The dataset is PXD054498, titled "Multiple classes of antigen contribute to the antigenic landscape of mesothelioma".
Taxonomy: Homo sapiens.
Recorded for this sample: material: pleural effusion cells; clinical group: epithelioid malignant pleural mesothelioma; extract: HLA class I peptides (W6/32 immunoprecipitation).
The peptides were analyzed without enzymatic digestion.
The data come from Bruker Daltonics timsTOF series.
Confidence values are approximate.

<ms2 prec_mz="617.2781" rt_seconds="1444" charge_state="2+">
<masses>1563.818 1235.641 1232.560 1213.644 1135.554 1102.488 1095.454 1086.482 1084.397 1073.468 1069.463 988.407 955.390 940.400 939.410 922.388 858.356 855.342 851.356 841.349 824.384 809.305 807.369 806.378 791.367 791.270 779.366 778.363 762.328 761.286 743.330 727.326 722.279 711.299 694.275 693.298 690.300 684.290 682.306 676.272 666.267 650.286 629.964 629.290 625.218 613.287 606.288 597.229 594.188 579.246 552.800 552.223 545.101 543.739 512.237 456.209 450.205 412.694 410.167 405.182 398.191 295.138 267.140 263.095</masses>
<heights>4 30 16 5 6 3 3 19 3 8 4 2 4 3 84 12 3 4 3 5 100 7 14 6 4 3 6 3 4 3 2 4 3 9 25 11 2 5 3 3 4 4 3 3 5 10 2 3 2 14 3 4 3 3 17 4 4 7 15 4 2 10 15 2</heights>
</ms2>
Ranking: {"FFDPNTHENL": 0.99}
PTMs: none
Elemental formula: C56H76N14O18
Calculated monoisotopic mass: 1232.5462 Da
Mass error: -3.7 ppm
Share of listed intensity explained: 62%
Precursor neutral mass: 1232.542 Da
Order not fixed by the main ion series: H7-E8, N9-L10
Annotation: 512.24 = y4; 613.29 = y5; 727.33 = y6; 824.38 = y7; 412.69 = y7++; 939.41 = y8; 1086.48 = y9; 543.74 = y9++; 295.14 = b2; 410.17 = b3; 988.41 = b8; 806.38 = y7-H2O; 807.37 = y7-NH3; 922.39 = y8-NH3; 1069.46 = y9-NH3; 841.35 = b7-H2O; 267.14 = a2; 263.10 = int FD; 450.21 = int PNTH; 579.25 = int PNTHE; 693.30 = int PNTHEN; 940.40 = y8 isotope